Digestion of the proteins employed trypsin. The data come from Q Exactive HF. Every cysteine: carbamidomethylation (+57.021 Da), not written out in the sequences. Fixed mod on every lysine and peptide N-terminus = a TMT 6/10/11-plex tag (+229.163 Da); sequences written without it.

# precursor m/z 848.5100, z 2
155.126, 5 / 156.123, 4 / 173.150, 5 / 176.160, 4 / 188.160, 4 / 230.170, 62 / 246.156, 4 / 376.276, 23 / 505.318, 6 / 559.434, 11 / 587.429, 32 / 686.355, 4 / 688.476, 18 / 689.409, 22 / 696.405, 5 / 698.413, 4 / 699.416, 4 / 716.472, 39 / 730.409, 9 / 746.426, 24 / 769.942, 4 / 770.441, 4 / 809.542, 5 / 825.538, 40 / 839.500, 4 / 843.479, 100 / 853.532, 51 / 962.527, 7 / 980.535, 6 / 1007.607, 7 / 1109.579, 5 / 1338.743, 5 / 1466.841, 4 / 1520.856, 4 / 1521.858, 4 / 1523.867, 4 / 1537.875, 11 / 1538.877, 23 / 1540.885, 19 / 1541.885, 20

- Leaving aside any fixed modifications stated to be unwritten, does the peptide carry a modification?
  The answer is no.

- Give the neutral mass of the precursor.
  In daltons, 1695.005, from (m/z − 1.00728) × 2.

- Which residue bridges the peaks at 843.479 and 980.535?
  Observed difference: 137.056. Matching residue: histidine (H). Residue mass: 137.059.

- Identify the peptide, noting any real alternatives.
  KEHPGPSEK
Confidence: secure, 99%
Not ruled out: none

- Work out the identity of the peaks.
  intact tag (230.170); y1 (376.276); y2 (505.318); a1 (559.434); b1 (587.429); a2 (688.476); y4 (689.409); b2 (716.472); y5 (746.426); a3 (825.538); prec-H2O^2+ (839.500); y6 (843.479); b3 (853.532); y7-H2O (962.527); y7 (980.535); b5 (1007.607); y8 (1109.579)

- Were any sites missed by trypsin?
  1 missed: after K1.

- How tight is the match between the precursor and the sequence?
  The m/z calculates to 848.5035, so the error is +7.7 ppm.

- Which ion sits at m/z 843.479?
  m/z 843.479: y6, the last 6 residues (PGPSEK), charge 1+.